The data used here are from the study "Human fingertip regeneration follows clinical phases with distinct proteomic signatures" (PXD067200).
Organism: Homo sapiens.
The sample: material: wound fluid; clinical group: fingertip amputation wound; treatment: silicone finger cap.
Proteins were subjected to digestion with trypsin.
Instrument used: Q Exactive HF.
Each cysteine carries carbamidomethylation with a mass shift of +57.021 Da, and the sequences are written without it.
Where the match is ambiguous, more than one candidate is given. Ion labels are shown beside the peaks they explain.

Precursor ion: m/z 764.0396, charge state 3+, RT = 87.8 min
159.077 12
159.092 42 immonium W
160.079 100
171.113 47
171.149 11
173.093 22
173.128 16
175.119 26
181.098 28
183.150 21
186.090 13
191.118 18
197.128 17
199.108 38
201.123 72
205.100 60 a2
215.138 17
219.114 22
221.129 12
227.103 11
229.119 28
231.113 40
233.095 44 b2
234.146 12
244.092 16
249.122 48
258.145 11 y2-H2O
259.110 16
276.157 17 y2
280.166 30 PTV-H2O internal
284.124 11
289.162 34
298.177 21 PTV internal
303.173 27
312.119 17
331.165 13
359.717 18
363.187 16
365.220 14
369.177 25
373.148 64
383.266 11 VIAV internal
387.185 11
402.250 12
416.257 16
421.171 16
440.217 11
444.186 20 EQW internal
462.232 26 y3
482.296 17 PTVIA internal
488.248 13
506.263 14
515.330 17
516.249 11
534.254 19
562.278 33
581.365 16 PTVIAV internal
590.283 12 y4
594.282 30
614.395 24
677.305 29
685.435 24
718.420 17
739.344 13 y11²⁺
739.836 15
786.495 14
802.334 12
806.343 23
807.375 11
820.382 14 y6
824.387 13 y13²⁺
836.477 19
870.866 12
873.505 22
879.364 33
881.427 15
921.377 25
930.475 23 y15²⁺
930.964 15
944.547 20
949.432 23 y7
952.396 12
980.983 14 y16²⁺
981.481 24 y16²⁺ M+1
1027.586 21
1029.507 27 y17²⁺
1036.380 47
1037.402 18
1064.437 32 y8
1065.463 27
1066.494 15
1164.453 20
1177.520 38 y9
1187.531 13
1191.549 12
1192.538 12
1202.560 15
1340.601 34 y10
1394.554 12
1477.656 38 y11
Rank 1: MTPTVIAVHYLDETEQWEK
Estimated confidence: high, 99%
Formula: C103H156N24O33S
Precursor mass error: -0.8 ppm
Backbone bonds with an ion: 13 of 18
Protein's organism: Homo sapiens
Observed mass: 2289.097 Da
Termini: one end was not made by the enzyme